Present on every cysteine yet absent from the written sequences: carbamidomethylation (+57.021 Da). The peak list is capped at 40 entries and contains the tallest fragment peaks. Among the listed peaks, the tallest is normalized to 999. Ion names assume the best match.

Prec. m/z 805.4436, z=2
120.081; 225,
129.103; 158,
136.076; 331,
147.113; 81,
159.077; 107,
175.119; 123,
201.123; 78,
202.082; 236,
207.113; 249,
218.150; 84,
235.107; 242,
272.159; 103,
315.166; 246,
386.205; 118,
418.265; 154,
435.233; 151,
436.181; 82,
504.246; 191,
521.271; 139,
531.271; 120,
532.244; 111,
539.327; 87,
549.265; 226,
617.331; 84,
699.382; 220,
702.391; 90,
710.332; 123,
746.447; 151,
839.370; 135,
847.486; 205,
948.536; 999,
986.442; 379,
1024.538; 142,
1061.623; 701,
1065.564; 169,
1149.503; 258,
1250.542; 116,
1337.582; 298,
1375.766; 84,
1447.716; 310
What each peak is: y1 147.113, y2 218.150, y4 418.265, y7 746.447, y8 847.486, y9 948.536, y10 1061.623, y13 1375.766, b2 235.107, b4 436.181, b5 549.265, y1-H2O 129.103, y2-NH3 201.123, b5-NH3 532.244, a2 207.113, a5 521.271, internal AS 159.077, internal SN 202.082, internal ISA 272.159, internal SNL 315.166, internal ASNL 386.205, immonium Y 136.076
Proposed peptides:
#1 YASNLITTSQLISAK (99%)
Modifications: none
Calculated mass: 1608.8723 Da
Mass error: +0.2 ppm
Explained intensity: 60%
Bonds covered: 9 of 14
Precursor neutral mass: 1608.873 Da

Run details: organism=Verticillium dahliae JR2. Sample details: strain: JR2; material: mycelium; medium: simulated xylem medium; time: 2 days; extract: GFP pull-down eluate. Proteolysis: trypsin. The mass spectrometer used for acquisition was Q Exactive HF. Multiply charged fragments may be listed at their singly charged m/z, since the data were charge-deconvoluted.